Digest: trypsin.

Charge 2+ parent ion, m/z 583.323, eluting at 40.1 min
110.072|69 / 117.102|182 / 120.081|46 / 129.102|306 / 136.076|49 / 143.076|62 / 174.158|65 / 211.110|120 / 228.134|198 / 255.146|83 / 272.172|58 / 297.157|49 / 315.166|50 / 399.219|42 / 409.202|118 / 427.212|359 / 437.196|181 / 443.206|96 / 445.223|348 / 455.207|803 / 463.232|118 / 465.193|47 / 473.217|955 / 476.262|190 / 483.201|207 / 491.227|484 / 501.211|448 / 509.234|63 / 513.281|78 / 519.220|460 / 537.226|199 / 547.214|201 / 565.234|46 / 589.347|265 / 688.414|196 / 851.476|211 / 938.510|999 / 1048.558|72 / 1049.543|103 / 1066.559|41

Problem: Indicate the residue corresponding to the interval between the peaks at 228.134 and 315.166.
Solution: Observed difference: 87.032. Matching residue: serine (S). Residue mass: 87.032.

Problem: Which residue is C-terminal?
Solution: R, that is, arginine.

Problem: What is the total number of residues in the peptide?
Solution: Peptide length = 10 residues.

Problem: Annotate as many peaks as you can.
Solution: 272.172 -> y(2) +PR; 476.262 -> y(4) +GF; 589.347 -> y(5) +L; 688.414 -> y(6) +V; 851.476 -> y(7) +Y; 938.510 -> y(8) +S; 228.134 -> b(2) +VQ; 315.166 -> b(3) +S; 255.146 -> y(2)-NH3; 1048.558 -> y(9)-H2O; 1049.543 -> y(9)-NH3; 211.110 -> b(2)-NH3; 297.157 -> b(3)-H2O; 120.081 -> imm(F); 136.076 -> imm(Y)

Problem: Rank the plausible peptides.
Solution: VQSYVLGFPR (near certain, 99%)

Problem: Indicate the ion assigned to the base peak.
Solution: Peak at m/z 938.510, assigned y(8): the last 8 residues (SYVLGFPR), charge 1+.

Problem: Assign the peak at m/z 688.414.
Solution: m/z 688.414 is assigned as y(6), that is, the last 6 residues (VLGFPR), charge 1+.